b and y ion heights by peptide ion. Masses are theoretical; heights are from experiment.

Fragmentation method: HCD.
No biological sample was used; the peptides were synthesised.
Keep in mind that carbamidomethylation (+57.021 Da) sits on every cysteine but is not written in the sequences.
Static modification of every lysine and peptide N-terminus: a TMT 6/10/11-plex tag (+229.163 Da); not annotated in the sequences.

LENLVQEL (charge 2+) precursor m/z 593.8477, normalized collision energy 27
x 1055.5934; intensity 0.07; label b7 / x 926.5508; intensity 0.51; label b6 / x 798.4922; intensity 1.00; label b5 / x 699.4238; intensity 0.77; label b4 / x 586.3398; intensity 0.16; label b3 / x 488.2715; intensity 0.05; label y4 /
x 389.2031; intensity 0.12; label y3 / x 261.1445; intensity 0.12; label y2 / x 132.1019; intensity 0.16; label y1

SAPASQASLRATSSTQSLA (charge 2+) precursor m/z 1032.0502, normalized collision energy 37
x 1746.8981; intensity 0.12; label y18 / x 1675.8610; intensity 0.57; label y17 / x 1578.8082; intensity 0.09; label y16 / x 1507.7711; intensity 0.14; label y15 / x 1420.7390; intensity 0.14; label y14 / x 1292.6804; intensity 0.22; label y13 /
x 1221.6433; intensity 0.24; label y12 / x 1134.6113; intensity 0.09; label y11 / x 1042.5730; intensity 0.13; label b9 / x 1021.5273; intensity 0.25; label y10 / x 929.4890; intensity 0.18; label b8 / x 842.4570; intensity 0.17; label b7 /
x 838.4341; intensity 0.05; label y17 2+ / x 771.4199; intensity 0.17; label b6 / x 643.3613; intensity 0.18; label b5 / x 556.3292; intensity 0.21; label b4 / x 485.2921; intensity 0.08; label b3 / x 388.2393; intensity 1.00; label b2 /
x 317.2022; intensity 0.74; label b1

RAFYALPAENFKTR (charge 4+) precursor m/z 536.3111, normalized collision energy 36
x 951.5613; intensity 0.08; label b6 / x 838.4773; intensity 0.11; label b5 / x 767.4402; intensity 0.03; label b4 / x 688.3984; intensity 0.11; label y10 2+ / x 681.8720; intensity 0.05; label b10 2+ / x 656.7084; intensity 0.05; label b13 3+ /
x 652.8798; intensity 0.11; label y9 2+ / x 624.8505; intensity 0.18; label b9 2+ / x 623.0259; intensity 0.05; label b12 3+ / x 596.3378; intensity 1.00; label y8 2+ / x 560.3292; intensity 0.16; label b8 2+ / x 547.8114; intensity 0.16; label y7 2+ /
x 524.8107; intensity 0.08; label b7 2+ / x 512.2928; intensity 0.05; label y6 2+ / x 476.2843; intensity 0.47; label b6 2+ / x 447.7716; intensity 0.21; label y5 2+ / x 419.7423; intensity 0.29; label b5 2+ / x 397.8943; intensity 0.11; label y8 3+ /
x 390.7501; intensity 0.03; label y4 2+ / x 384.2237; intensity 0.11; label b4 2+ / x 302.6920; intensity 0.03; label b3 2+ / x 229.1579; intensity 0.03; label b2 2+ / x 193.6393; intensity 0.03; label b1 2+ / x 175.1190; intensity 0.29; label y1